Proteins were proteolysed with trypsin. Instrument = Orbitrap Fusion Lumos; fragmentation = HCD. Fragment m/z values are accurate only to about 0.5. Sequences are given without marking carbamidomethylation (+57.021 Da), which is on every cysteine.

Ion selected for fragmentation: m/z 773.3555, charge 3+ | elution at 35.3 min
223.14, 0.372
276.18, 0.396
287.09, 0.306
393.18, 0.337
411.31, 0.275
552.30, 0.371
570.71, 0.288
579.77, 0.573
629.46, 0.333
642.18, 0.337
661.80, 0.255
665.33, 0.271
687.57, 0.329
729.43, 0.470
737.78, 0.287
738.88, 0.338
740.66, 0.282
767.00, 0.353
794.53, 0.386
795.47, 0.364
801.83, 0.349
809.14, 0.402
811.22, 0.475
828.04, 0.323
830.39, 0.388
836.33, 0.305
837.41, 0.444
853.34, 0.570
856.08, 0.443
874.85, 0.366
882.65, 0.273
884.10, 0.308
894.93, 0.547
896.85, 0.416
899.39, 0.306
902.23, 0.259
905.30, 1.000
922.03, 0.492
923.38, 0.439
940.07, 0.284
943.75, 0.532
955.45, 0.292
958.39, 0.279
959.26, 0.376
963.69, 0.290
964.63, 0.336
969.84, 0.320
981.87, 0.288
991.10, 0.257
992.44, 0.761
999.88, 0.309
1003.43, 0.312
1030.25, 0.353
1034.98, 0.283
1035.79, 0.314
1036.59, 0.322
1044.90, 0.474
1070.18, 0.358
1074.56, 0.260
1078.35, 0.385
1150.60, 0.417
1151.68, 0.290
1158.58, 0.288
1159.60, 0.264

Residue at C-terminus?
Glutamate, written E.

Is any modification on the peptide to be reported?
No, none to report.

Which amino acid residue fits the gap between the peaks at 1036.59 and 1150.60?
The match is asparagine (N): gap 114.01, residue mass 114.04.

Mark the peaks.
y2 +KE: 276.18
y4 +FE: 552.30
y5 +L: 665.33
y6 +E: 794.53
y7 +E: 923.38
y8 +L: 1036.59
y9 +N: 1150.60
y14^2: 905.30
y16^2 +CV: 1034.98
y17^2 +S: 1078.35
b3 +YSC: 411.31
b7: 958.39
b14^2: 884.10
b3-H2O: 393.18
a2: 223.14
y9 iso1: 1151.68

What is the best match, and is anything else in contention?
YSCVCKCPLNLEELFEKE [99%]

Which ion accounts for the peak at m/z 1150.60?
Identity of m/z 1150.60: y9 - the last 9 residues (NLEELFEKE), charge 1+.

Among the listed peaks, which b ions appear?
b3, b7 and b14.

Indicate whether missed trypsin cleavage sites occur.
2; cleavage was missed after K6 and K17.

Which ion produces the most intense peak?
m/z 905.30 is assigned as y14^2, that is, the last 14 residues (CKCPLNLEELFEKE), charge 2+.